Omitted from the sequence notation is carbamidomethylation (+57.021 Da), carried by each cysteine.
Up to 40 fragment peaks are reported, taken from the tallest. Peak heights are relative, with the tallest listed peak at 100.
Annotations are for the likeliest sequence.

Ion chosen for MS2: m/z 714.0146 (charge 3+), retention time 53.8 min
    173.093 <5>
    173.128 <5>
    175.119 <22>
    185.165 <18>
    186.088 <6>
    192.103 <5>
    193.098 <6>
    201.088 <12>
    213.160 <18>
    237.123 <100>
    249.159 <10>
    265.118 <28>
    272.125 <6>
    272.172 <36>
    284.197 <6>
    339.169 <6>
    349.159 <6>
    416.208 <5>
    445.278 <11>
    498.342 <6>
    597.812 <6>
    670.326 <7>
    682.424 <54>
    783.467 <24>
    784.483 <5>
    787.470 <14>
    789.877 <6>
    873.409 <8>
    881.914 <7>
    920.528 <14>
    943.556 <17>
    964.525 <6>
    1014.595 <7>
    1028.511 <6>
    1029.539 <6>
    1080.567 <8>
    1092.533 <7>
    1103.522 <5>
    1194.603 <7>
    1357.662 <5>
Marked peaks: 175.12: y1 +R; 498.34: y4 +PIL; 682.42: y6 +PS; 783.47: y7 +T; 920.53: y8 +H; 1080.57: y9 +C; 1194.60: y10 +N; 597.81: y10^2+; 1357.66: y11 +Y; 881.91: y15^2+; 265.12: b2 +TY; 670.33: y11-H2O^2+; 873.41: y15-NH3^2+; 237.12: a2; 186.09: int(GQ)
Shortlist: {"TYIGQGYYNCHTPSPILR": "99%"}
Share of listed intensity explained: 56%; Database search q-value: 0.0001; Measured neutral mass: 2139.022 Da

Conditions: Cleaved with trypsin. MS/MS on Q Exactive, fragmentation by HCD.